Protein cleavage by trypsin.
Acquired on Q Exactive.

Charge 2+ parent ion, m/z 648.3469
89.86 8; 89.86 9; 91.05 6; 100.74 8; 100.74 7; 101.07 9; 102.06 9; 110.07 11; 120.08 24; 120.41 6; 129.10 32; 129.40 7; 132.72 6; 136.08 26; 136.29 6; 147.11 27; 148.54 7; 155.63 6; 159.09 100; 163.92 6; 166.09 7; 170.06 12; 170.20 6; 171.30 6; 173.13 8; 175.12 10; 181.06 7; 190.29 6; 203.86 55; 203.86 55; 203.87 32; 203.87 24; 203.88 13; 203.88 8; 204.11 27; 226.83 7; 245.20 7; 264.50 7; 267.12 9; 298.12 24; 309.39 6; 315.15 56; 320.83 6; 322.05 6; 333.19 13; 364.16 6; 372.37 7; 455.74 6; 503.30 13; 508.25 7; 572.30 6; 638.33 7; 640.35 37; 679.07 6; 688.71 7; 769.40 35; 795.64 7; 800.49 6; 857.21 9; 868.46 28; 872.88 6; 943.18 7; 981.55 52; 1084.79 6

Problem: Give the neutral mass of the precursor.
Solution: Mass (neutral) 1294.679 Da, computed as (m/z − 1.00728) × 2.

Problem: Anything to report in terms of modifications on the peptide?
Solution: No, there is none to report.

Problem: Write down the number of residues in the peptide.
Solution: Residues: 11.

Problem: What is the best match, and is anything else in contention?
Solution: WQLVEHAVASR
Est. probability: 99%
Other contenders: nothing close

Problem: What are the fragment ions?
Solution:
Q immonium: 101.07
E immonium: 102.06
H immonium: 110.07
W immonium: 159.09
y1: 175.12
b2-NH3: 298.12
b2: 315.15
y3: 333.19
y5: 503.30
b5-H2O: 638.33
y6: 640.35
y7: 769.40
y8: 868.46
y9: 981.55

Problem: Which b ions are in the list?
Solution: b2.

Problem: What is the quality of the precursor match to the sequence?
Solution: By calculation the m/z is 648.3464, which means an error of +0.8 ppm.

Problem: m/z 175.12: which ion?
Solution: m/z 175.12, ion y1, the last residue (R), charge 1+.

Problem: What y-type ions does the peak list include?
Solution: y1, y3, y5, y6, y7, y8 and y9.